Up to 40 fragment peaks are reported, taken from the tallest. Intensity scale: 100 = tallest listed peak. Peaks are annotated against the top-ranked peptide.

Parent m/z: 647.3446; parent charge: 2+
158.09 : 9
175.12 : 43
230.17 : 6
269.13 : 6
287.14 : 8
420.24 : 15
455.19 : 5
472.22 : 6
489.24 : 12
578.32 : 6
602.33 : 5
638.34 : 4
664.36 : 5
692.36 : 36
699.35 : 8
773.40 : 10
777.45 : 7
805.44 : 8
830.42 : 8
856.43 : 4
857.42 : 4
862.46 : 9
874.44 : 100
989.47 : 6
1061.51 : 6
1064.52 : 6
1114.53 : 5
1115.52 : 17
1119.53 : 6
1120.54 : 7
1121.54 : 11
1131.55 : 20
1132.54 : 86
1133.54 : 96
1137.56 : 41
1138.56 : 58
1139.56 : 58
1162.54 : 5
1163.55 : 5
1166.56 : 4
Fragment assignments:
  175.12 y1
  489.24 y4
  602.33 y5
  773.40 y7
  874.44 y8
  420.24 b1
  578.32 b3
  692.36 b4
  805.44 b5
  862.46 b6
  158.09 y1-NH3
  287.14 y2-NH3
  472.22 y4-NH3
  699.35 y6-NH3
  856.43 y8-H2O
  857.42 y8-NH3
  664.36 a4
  777.45 a5
  638.34 prec-H2O²⁺
ID: [+304.2071]-DTGNIGQER [secure, 99%]
Chemical formula: C46[13C]7H89N15[15N]2O20
Calculated mass: 1292.6645 Da
Precursor error: +7.8 ppm
Backbone bonds with an ion: 7 of 8
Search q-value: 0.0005
Protein match: Spectrin beta chain, non-erythrocytic 1 (Sptbn1, Q62261)
Precursor neutral mass: 1292.675 Da
Order taken from the database: Q7-E8

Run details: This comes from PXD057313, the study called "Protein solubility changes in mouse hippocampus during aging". Species sampled: Mus musculus. Hippocampal tissue fractions run on short gels, in-gel trypsin digestion, TMT18-plex labelling, pooled, basic pH RP fractionation, nano C18 90 min gradient LC-MS/MS on Orbitrap Exploris 480, data-dependent HCD. Conditions of this sample: run type: fraction series; material: hippocampus; fraction: 20. Digestion enzyme: trypsin. Acquisition: HCD on Orbitrap Exploris 480.